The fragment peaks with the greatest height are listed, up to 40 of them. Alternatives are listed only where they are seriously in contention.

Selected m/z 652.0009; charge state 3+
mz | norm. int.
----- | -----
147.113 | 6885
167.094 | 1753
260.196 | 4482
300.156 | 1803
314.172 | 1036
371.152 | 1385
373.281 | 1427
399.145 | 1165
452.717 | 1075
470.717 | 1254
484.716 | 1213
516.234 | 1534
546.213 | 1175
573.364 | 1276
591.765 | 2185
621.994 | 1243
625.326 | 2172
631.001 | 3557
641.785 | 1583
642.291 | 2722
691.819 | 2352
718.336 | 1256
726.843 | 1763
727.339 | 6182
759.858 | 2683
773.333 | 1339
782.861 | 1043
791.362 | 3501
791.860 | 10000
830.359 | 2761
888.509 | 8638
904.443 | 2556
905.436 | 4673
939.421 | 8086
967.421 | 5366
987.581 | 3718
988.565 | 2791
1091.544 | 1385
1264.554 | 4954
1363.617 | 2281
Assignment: M(ox)GGHFVQGHVDTVAEIIK (confident)
Mods: oxidation on M1; Elemental formula: C86H136N24O26S; Calculated monoisotopic mass: 1952.9778 Da; Intensity explained: 59%; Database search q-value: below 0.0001; Organism: Sordaria macrospora; Precursor neutral mass: 1952.981 Da
Fragment matches:
- y8+, 888.509
- a9+, 939.421
- y1+, 147.113
- b9+, 967.421
- b12-H2O+, 1264.554
- y2+, 260.196
- y9+, 987.581
- b15++, 791.362
- b8+, 830.359
- b17++, 904.443
- b13-H2O+, 1363.617
- VAE internal, 300.156
- b14++, 726.843
- b12++, 641.785
- y3+, 373.281
- a4+, 371.152
- b7+, 773.333
- y5+, 573.364
- b14-NH3++, 718.336
- b5+, 546.213
- b4+, 399.145
- b15-NH3++, 782.861
- AEI internal, 314.172

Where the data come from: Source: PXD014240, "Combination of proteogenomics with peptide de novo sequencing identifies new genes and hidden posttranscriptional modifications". The specimen is from Sordaria macrospora. Digestion: trypsin.